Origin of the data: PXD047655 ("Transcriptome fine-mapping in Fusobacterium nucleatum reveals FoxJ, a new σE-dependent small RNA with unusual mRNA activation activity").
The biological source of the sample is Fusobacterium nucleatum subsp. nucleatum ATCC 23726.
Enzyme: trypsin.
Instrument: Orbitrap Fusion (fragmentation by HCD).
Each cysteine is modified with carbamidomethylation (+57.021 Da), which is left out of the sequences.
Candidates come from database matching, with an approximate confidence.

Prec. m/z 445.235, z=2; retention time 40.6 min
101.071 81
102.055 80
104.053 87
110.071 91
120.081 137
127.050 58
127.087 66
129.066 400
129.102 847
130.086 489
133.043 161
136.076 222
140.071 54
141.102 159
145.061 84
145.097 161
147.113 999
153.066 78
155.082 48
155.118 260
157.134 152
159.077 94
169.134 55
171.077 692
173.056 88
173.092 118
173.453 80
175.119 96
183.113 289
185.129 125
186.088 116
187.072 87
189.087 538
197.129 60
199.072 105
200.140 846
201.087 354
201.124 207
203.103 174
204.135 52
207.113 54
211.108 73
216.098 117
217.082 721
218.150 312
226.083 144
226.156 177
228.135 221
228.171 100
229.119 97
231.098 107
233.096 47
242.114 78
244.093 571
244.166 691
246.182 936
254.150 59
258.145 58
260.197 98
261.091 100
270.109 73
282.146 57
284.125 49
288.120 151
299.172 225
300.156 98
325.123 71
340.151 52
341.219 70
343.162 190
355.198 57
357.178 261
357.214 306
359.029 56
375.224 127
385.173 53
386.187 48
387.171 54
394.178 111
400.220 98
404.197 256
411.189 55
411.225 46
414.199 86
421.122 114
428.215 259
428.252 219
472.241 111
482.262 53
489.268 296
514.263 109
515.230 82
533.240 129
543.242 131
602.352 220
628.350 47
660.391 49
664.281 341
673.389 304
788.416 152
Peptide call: TDALNEVK (confidence 0.99)
Modified residues: none
Cleavages seen: 7 of 7
Stretches of unproven order: none
Fragment matches:
mz,ion
147.113,y1
246.182,y2
375.224,y3
489.268,y4
602.352,y5
673.389,y6
788.416,y7
217.082,b2
288.120,b3
129.102,y1-H2O
130.086,y1-NH3
228.171,y2-H2O
357.214,y3-H2O
472.241,y4-NH3
199.072,b2-H2O
270.109,b3-H2O
189.087,a2
299.172,int(ALN)
300.156,int(DAL)
343.162,int(NEV)
357.178,int(LNE)
414.199,int(DALN)
428.215,int(ALNE)
102.055,immonium E